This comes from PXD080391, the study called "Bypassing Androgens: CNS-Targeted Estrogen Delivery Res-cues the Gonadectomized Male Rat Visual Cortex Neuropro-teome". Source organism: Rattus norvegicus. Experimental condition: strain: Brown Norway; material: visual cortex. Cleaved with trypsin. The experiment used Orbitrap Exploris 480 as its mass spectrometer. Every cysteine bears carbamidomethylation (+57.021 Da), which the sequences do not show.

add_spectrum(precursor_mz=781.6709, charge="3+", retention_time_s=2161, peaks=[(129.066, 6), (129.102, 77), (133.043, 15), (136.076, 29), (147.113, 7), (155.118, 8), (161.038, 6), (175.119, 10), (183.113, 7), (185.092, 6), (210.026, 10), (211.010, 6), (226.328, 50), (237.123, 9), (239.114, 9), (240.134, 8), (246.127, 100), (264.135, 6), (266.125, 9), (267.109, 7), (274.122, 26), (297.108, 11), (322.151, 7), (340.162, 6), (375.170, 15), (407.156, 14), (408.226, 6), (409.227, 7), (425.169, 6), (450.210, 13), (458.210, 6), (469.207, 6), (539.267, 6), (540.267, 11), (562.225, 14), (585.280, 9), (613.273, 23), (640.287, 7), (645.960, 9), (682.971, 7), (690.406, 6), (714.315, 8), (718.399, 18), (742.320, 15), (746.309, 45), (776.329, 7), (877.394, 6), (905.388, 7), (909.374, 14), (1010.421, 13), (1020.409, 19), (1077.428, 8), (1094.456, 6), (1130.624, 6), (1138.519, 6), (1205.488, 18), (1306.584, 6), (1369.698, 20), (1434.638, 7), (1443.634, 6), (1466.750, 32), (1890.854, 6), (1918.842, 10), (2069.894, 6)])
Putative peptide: CLTTHEYDGQKTYPSHQYD (99%)
Modified residues: only the fixed ones; Calculated mass: 2341.9910 Da; Intensity explained: 57%; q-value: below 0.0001; Protein's organism: Rattus norvegicus
Annotated peaks: 246.127 [a2] | 746.309 [y6] | 136.076 [Imm-Y] | 274.122 [b2] | 613.273 [b5] | 1020.409 [b8] | 1205.488 [b10] | 742.320 [b6] | 375.170 [b3] | 133.043 [a1] | 407.156 [y3-H2O] | 909.374 [y7] | 562.225 [y4] | 450.210 [int(PSHQ)] | 1010.421 [y8] | 297.108 [y2] | 1918.842 [b16] | 585.280 [a5] | 239.114 [int(TH)] | 266.125 [int(HQ)] | 1077.428 [b9] | 322.151 [int(PSH)] | 905.388 [b7] | 1434.638 [b12] | 267.109 [int(HE)] | 1890.854 [a16] | 2069.894 [y17] | 185.092 [int(PS)] | 469.207 [int(TTHE)] | 425.169 [y3] | 1138.519 [y9] | 458.210 [b4-H2O] | 340.162 [int(TTH)]